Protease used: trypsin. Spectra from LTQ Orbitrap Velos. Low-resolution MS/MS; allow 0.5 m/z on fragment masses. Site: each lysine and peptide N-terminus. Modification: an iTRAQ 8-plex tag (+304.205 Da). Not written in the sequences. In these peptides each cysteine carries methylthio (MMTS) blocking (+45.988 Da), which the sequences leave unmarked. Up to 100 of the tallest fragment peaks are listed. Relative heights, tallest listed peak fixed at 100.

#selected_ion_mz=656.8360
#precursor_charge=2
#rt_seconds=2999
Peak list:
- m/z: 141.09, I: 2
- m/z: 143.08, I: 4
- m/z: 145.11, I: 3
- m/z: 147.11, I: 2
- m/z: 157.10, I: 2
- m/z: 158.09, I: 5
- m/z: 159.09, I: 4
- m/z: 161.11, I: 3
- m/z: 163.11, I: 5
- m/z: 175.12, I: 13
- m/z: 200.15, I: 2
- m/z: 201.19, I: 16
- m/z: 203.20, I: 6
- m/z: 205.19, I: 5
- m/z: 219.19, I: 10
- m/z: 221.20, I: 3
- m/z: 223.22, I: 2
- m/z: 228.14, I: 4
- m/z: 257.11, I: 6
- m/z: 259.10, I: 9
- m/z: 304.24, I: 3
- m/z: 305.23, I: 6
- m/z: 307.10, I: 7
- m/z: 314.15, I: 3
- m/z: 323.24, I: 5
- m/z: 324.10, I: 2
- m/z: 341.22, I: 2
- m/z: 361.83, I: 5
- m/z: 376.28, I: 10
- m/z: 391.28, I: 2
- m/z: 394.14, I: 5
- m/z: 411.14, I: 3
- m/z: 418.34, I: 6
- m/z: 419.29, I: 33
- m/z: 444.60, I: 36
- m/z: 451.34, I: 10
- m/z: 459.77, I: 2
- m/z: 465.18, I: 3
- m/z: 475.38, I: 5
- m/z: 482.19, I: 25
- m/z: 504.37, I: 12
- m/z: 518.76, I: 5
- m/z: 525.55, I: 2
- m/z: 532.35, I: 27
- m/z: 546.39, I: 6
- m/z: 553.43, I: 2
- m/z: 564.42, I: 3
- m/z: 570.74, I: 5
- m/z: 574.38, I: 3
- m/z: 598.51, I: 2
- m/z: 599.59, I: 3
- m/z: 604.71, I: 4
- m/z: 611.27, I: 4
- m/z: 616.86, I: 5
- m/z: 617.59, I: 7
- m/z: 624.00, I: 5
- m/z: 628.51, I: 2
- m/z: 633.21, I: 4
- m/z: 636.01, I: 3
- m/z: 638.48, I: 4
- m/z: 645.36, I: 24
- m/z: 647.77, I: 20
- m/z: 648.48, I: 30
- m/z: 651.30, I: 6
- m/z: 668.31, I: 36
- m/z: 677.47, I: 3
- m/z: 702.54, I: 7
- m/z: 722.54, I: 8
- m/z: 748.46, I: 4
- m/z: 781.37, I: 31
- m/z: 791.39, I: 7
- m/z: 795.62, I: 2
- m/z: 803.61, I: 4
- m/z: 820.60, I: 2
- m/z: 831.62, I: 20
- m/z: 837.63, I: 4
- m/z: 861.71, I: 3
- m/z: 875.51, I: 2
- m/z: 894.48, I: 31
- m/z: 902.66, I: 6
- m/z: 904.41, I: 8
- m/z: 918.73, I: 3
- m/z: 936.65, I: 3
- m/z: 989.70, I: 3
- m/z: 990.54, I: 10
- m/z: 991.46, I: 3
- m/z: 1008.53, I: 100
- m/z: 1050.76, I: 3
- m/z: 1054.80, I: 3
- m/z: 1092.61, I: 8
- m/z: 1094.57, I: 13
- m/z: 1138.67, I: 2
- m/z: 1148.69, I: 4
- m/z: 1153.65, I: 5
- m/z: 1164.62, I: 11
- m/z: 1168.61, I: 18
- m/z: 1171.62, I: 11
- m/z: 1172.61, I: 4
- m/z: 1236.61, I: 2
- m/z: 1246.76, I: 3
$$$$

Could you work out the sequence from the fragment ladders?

A precursor at m/z 656.8360 with charge 2+ means a neutral mass of 1311.657 Da.

y fragments, read from the C-terminus, starting with one water and one proton (19.018):
y1 175.12: +156.10 = R
y2 324.10: +148.98 = C(+45.99)
y3 411.14: +87.04 = S
y4 482.19: +71.05 = A
y5 611.27: +129.08 = E
y6 668.31: +57.04 = G
y7 781.37: +113.06 = L/I
y8 894.48: +113.11 = L/I
Spacing between the final y ion and MH+: 418.18 = N with the terminal +304.21

b-ion series, N-terminus onward, starting at 1.007 (a proton):
b1 419.29: +418.28 = N with the terminal +304.21
b2 532.35: +113.06 = L/I
b3 645.36: +113.01 = L/I
b4 702.54: +57.18 = G
b5 831.62: +129.08 = E
b6 902.66: +71.04 = A
b7 989.70: +87.04 = S
b8 1138.67: +148.97 = C(+45.99)
Between the last b ion and the whole peptide (MH+ - H2O): 155.98 = R

The spectrum is assigned to NLIGEASCR, calculated mass 1311.658 Da. Note that the steps do not separate L from I.

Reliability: very strong
Assigned peaks: 157.10 (y1-18) | 158.09 (y1-17) | 175.12 (y1) | 307.10 (y2-17) | 324.10 (y2) | 394.14 (y3-17) | 411.14 (y3) | 419.29 (b1) | 465.18 (y4-17) | 482.19 (y4) | 504.37 (a2) | 532.35 (b2) | 611.27 (y5) | 628.51 (b3-17) | 645.36 (b3) | 647.77 (prec-18^2) | 651.30 (y6-17) | 668.31 (y6) | 702.54 (b4) | 781.37 (y7) | 831.62 (b5) | 894.48 (y8) | 902.66 (b6) | 989.70 (b7) | 1138.67 (b8)